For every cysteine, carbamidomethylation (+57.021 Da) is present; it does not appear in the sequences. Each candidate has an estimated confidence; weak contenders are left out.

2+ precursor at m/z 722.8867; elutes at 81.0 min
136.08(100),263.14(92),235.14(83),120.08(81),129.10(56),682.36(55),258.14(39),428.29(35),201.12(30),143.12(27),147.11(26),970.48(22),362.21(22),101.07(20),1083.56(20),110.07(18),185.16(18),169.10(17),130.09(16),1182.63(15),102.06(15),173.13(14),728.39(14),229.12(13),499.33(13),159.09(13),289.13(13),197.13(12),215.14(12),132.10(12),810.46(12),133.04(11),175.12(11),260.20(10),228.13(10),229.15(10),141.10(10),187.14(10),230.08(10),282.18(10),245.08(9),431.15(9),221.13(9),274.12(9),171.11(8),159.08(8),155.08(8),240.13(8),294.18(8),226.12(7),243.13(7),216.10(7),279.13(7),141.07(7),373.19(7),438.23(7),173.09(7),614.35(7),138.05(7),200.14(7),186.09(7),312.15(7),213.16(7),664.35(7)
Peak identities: 147.11 -> y1 | 294.18 -> y2 | 438.23 -> y4 | 682.36 -> y6 | 810.46 -> y7 | 970.48 -> y8 | 1083.56 -> y9 | 1182.63 -> y10 | 263.14 -> b2 | 362.21 -> b3 | 129.10 -> y1-H2O | 130.09 -> y1-NH3 | 664.35 -> y6-H2O | 235.14 -> a2 | 185.16 -> int(VI-CO) | 213.16 -> int(VI) | 274.12 -> int(IC) | 289.13 -> int(CK) | 373.19 -> int(VIC) | 120.08 -> imm(F) | 133.04 -> imm(C(cam)) | 136.08 -> imm(Y)
Call: YVVICKPFGSFK [0.99]
Formula: C70H105N15O16S | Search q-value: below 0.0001 | Neutral mass: 1443.759 Da

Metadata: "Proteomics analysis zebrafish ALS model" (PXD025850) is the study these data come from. The biological source of the sample is Danio rerio. Recorded for this sample: material: whole larvae; time: 6 days post fertilization. Protein digestion was performed with trypsin. For these measurements the instrument was Q Exactive.